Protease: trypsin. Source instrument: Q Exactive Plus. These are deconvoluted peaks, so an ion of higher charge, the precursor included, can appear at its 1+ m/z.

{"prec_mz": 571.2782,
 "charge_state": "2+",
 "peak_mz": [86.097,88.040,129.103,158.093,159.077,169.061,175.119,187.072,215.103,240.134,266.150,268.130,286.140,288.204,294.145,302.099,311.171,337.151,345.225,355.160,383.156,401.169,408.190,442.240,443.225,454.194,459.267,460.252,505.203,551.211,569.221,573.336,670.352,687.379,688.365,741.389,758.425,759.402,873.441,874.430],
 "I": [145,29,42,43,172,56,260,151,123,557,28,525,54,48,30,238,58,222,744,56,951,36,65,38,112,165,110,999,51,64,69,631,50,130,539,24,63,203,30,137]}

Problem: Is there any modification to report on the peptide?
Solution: No modifications to list.

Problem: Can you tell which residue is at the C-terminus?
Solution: R, that is, arginine.

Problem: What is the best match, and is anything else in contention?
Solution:
- EGDVTASHGLR [98%]

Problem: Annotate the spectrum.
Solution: 383.16 -> b4-18 | 345.23 -> y3 | 175.12 -> y1 | 302.10 -> b3 | 159.08 -> a2 | 187.07 -> b2 | 86.10 -> L/I immonium | 169.06 -> b2-18 | 288.20 -> y2 | 158.09 -> y1-17 | 401.17 -> b4 | 88.04 -> D immonium

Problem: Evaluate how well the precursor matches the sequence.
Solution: Using the theoretical m/z of 571.2835, one obtains an error of -9.2 ppm.

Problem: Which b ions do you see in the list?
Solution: b2, b3 and b4.

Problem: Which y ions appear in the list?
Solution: y1, y2 and y3.